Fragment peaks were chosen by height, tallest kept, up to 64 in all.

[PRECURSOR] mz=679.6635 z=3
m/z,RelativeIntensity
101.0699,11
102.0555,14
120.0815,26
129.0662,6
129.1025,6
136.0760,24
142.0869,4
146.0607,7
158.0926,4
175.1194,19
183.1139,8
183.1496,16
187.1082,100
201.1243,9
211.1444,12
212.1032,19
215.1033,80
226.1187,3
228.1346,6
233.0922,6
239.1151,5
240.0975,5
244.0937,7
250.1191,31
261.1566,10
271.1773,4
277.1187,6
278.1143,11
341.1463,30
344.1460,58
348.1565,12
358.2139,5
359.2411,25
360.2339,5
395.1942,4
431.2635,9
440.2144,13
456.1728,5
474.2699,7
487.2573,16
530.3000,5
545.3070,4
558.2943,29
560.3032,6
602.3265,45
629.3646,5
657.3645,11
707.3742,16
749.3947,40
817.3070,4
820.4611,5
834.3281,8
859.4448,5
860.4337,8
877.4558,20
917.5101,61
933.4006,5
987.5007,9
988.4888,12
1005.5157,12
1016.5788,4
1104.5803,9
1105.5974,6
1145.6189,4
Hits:
1) NYTDPNEVVQQFGADALR (99%)
PTMs: none | Formula: C88H133N25O31 | Mass error: +4.3 ppm | Backbone bonds with an ion: 11 of 17 | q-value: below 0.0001 | Protein match: Isoleucine--tRNA ligase (ileS, A0AA87NP28) | Residues: 644-661 | Measured neutral mass: 2035.969 Da | Residues whose order the peaks leave open: N1-Y2, T3-E7, A16-L17
Peak labels:
101.07 → Q immonium
102.06 → E immonium
120.08 → F immonium
136.08 → Y immonium
158.09 → y1-NH3
175.12 → y1
244.09 → GAD internal
250.12 → a2
271.18 → y2-NH3
278.11 → b2
341.15 → PNE internal
359.24 → y3
440.21 → PNEV internal
456.17 → DPNE internal
474.27 → y4
545.31 → y5
602.33 → y6
749.39 → y7
817.31 → b7-NH3
834.33 → b7
859.44 → y8-H2O
860.43 → y8-NH3
877.46 → y8
933.40 → b8
987.50 → y9-H2O
988.49 → y9-NH3
1005.52 → y9
1104.58 → y10
Another precursor seems to contribute: DVEVPIFEAVNK [z=2] - b2 215.10, y2 261.16, b3 344.15, y4 431.26, y5 560.30, y6 707.37, y7 820.46, y8 917.51, y9 1016.58, y10 1145.62

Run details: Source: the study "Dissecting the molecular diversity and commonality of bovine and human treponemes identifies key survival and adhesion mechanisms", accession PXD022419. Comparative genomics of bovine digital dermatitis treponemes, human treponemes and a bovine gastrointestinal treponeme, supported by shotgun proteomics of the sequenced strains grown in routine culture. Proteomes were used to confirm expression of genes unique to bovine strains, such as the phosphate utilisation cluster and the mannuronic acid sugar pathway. Proteolysis: trypsin. Acquired on Q Exactive.